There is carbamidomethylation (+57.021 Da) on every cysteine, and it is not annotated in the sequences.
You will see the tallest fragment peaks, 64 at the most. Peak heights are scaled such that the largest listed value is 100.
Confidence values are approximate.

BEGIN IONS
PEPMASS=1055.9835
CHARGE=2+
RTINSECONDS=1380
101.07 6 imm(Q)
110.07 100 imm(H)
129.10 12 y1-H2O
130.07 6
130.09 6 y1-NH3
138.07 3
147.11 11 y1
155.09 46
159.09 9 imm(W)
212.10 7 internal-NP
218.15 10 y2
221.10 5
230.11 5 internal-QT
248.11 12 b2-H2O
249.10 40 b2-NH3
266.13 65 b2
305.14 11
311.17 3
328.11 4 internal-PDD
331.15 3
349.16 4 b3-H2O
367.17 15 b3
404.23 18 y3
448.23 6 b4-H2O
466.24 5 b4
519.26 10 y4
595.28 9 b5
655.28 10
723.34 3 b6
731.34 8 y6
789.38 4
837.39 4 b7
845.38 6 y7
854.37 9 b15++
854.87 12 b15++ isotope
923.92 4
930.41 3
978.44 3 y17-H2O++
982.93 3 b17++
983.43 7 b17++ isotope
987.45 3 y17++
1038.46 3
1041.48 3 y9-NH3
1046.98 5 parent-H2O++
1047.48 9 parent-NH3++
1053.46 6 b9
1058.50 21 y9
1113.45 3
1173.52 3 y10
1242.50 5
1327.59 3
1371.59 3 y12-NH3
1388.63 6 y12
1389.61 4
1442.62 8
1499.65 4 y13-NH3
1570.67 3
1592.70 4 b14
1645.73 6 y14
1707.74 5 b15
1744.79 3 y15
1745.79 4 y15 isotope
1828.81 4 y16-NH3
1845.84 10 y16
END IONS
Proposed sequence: HQTVEQNTDGRNPDDWAK
Confidence: confident
Other possibilities: none close
Modified residues: none | Theoretical neutral mass: 2109.9464 Da | Error: +2.9 ppm | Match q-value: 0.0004 | Taxon: Equus caballus | Measured neutral mass: 2109.952 Da | Order not fixed by the main ion series: G10-R11, P13-D14

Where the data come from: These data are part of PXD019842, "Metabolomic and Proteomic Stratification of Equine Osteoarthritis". Species sampled: Equus caballus. Recorded for this sample: material: synovial fluid; extract: native (no depletion). Proteins were proteolysed with trypsin. Instrument = Q Exactive.